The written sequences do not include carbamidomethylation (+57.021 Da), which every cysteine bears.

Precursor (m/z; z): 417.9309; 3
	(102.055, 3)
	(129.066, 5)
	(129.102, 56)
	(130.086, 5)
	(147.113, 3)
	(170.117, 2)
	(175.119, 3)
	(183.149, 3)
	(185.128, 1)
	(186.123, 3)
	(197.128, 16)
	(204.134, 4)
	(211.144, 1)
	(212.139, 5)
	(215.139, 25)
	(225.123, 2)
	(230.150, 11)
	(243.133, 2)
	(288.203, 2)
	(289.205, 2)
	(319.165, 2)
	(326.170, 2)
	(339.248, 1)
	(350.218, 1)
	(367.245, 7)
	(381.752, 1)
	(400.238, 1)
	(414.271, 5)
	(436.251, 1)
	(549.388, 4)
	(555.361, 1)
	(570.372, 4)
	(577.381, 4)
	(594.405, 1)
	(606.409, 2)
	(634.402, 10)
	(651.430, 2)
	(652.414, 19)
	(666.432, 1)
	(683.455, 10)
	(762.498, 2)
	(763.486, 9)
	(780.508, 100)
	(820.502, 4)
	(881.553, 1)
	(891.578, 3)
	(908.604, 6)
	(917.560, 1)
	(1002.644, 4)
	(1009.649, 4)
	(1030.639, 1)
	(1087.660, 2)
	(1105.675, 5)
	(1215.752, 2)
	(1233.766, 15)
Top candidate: EITKPLRPLGK - confident
Modified residues: none
Theoretical neutral mass: 1250.7711 Da
Intensity explained: 77%
Cleavages seen: 8 of 10
Measured neutral mass: 1250.771 Da
Ion assignments: 102.06 is a1+; 129.10 is y1-H2O+; 130.09 is y1-NH3+; 147.11 is y1+; 183.15 is internal PL-CO; 186.12 is y2-H2O+; 204.13 is y2+; 211.14 is internal PL; 212.14 is internal TK-H2O; 215.14 is a2+; 225.12 is b2-H2O+; 230.15 is internal TK; 243.13 is b2+; 326.17 is b3-H2O+; 367.25 is internal PLR; 414.27 is y4+; 570.37 is y5+; 577.38 is internal PLRPL; 634.40 is internal PLRPLG; 666.43 is y6-NH3+; 683.46 is y6+; 763.49 is y7-NH3+; 780.51 is y7+; 820.50 is b7-H2O+; 891.58 is y8-NH3+; 908.60 is y8+; 917.56 is b8-H2O+; 1009.65 is y9+; 1030.64 is b9-H2O+; 1087.66 is b10-H2O+; 1105.68 is b10+

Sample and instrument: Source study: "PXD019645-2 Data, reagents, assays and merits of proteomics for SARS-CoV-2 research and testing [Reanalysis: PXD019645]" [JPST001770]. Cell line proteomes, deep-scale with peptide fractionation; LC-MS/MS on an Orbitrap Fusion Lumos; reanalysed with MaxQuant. Proteins were proteolysed with trypsin. Note that the instrument was Orbitrap Fusion Lumos.